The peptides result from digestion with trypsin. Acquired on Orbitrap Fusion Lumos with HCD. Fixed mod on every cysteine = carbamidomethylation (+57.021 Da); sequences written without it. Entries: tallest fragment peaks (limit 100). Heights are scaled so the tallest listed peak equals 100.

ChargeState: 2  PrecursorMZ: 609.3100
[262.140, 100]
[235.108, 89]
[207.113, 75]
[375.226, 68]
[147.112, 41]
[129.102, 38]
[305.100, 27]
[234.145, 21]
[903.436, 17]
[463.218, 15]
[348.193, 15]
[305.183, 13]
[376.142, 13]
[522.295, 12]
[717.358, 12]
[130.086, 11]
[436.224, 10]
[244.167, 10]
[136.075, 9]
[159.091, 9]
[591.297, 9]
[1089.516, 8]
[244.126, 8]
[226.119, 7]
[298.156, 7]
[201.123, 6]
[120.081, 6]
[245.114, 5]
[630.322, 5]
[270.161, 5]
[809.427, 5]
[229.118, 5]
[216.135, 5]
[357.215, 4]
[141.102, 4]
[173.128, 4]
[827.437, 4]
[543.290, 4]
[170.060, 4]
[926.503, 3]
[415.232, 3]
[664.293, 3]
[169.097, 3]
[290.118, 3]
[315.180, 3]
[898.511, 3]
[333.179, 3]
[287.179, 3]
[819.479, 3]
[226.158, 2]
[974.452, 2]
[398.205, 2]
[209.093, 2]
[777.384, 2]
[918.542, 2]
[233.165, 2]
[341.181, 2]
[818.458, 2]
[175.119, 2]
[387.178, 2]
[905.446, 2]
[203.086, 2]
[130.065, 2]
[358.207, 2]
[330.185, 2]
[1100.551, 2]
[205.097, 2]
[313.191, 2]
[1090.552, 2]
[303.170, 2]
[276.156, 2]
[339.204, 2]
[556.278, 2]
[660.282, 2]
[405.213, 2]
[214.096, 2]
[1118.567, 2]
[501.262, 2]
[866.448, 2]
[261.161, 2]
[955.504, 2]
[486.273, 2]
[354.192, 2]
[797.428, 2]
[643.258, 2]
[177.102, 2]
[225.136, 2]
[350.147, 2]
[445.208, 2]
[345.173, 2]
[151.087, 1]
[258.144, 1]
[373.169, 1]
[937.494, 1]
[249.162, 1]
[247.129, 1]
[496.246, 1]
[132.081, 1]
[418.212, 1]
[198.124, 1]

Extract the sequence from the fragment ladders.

With m/z 609.3100 and charge 2+, the precursor has a neutral mass of 1216.605 Da.

With water plus a proton (19.018) as the starting point, the y ladder from the C-terminus reads:
y1 147.112: +128.094 = K
y2 244.167: +97.055 = P
y3 358.207: +114.040 = N
y4 415.232: +57.025 = G
y5 486.273: +71.041 = A
y6 543.290: +57.017 = G
y7 630.322: +87.032 = S
y8 717.358: +87.036 = S
y9 903.436: +186.078 = W
y10 1089.516: +186.080 = W
From: last y ion; to: whole peptide (MH+); difference: 128.10 = K

b ions: N-terminus first, starting mass one proton (1.007):
b2 315.180: +314.173 = a gap that may be K + W (this step gives no order)
b3 501.262: +186.082 = W
b 974.452: +473.190 = an unresolved gap
From the last b ion up to MH+ less water: 225.15 = a gap that may be K + P (this step gives no order)

Peptide match KWWSSGAGNPK; calc. mass 1216.599 Da.

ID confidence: firm, 99%
Annotation:
| m/z | ion |
|---|---|
| 147.112 | y1 |
| 129.102 | y1-H2O |
| 903.436 | y9 |
| 717.358 | y8 |
| 130.086 | y1-NH3 |
| 244.167 | y2 |
| 159.091 | immonium W |
| 1089.516 | y10 |
| 298.156 | b2-NH3 |
| 630.322 | y7 |
| 543.290 | y6 |
| 415.232 | y4 |
| 315.180 | b2 |
| 226.158 | y2-H2O |
| 974.452 | b9 |
| 398.205 | y4-NH3 |
| 341.181 | y3-NH3 |
| 358.207 | y3 |
| 501.262 | b3 |
| 486.273 | y5 |